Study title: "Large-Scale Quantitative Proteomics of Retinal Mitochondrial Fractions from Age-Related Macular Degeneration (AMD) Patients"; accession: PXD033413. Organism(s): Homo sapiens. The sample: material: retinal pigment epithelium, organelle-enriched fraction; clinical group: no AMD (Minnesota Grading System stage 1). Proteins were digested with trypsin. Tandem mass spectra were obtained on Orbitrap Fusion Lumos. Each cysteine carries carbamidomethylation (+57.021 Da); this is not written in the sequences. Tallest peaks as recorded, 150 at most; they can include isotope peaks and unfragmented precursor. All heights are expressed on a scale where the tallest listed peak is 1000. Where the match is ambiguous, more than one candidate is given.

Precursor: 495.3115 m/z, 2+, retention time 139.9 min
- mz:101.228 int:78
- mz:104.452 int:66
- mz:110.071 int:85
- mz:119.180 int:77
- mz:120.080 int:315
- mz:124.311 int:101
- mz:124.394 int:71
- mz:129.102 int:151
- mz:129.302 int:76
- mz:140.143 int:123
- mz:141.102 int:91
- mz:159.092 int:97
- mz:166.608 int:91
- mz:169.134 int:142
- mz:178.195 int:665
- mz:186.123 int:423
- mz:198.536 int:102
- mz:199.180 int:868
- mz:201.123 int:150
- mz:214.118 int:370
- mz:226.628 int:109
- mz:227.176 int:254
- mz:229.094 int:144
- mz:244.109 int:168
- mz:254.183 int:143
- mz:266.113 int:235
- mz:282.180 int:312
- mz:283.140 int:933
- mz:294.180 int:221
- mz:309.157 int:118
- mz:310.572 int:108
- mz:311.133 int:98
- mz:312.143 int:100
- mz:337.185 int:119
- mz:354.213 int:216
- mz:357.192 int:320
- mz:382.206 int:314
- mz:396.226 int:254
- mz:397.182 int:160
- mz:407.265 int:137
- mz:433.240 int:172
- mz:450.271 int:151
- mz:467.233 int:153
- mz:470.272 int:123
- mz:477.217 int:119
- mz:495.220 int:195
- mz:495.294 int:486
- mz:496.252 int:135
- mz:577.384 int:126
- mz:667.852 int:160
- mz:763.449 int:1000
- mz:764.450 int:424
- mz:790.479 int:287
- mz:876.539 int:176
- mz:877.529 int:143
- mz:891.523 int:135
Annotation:
- 294.180: y2 +FK
- 407.265: y3 +L
- 763.449: y6 +GWL
- 876.539: y7 +L
- 227.176: b2 +LL
- 470.272: b4 +GW
- 129.102: y1-H2O
- 199.180: a2
- 357.192: int LGW
- 120.080: Imm-F
- 159.092: Imm-W
- 764.450: y6 isotope
Hits:
1. LLGWLLFK 98%
Molecular formula: C52H80N10O9
Monoisotopic mass: 988.6110 Da
Intensity explained: 32%
Bonds covered: 5 of 7
From protein: Polyprenol dehydrogenase (DHRSX, Q8N5I4)
Order not shown by the fragments: G3-W4, F7-K8